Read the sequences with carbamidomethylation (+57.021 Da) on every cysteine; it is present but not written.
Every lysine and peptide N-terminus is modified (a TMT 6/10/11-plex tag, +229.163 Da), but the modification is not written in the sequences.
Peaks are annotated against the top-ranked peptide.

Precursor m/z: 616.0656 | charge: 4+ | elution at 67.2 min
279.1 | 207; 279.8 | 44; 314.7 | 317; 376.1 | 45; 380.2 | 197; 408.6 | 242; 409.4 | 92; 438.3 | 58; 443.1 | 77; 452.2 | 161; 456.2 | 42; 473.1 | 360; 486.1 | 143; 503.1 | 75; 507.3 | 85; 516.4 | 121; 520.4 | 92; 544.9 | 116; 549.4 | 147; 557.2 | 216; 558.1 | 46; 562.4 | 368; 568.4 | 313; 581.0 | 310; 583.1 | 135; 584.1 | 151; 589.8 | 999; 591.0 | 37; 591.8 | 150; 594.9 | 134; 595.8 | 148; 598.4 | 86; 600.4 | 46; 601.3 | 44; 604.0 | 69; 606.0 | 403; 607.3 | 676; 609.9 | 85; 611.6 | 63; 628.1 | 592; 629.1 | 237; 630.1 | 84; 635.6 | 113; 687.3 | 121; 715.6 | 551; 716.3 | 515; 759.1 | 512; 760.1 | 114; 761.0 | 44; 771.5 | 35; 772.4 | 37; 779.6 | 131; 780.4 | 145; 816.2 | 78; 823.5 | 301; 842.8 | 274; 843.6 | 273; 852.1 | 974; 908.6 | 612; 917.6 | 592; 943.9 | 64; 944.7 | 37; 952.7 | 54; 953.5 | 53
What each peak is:
b2 486.1
y4 503.1
y14 3+ 520.4
y15 3+ 549.4
b3 557.2
b3 iso1 558.1
y16 3+ 568.4
b4 628.1
b4 iso1 629.1
y18 3+ 635.6
y12 2+ 687.3
y13 2+ 715.6
b5 759.1
y14 2+ 779.6
b6 816.2
y15 2+ 823.5
y16 2+ 852.1
y17 2+ 917.6
y18-H2O 2+ 943.9
y18 2+ 952.7
Candidate peptides:
1. QQAAMGSQGNLSAEVEQATRR (99%)
PTMs: only the fixed ones
Elemental formula: C96[13C]4H170N33[15N]O36S
Calculated monoisotopic mass: 2460.2342 Da
Share of listed intensity explained: 39%
Order taken from the database: Q1-Q2, N10-Q17, A18-R21

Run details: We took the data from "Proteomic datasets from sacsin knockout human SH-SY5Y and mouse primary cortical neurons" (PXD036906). Organism(s): Mus musculus. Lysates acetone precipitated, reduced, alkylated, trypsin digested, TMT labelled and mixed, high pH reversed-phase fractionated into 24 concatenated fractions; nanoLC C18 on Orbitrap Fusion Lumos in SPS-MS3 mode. Proteolysis was carried out with trypsin. The fragments were produced by CID. Fragment masses are of low resolution, good to about 0.5 m/z.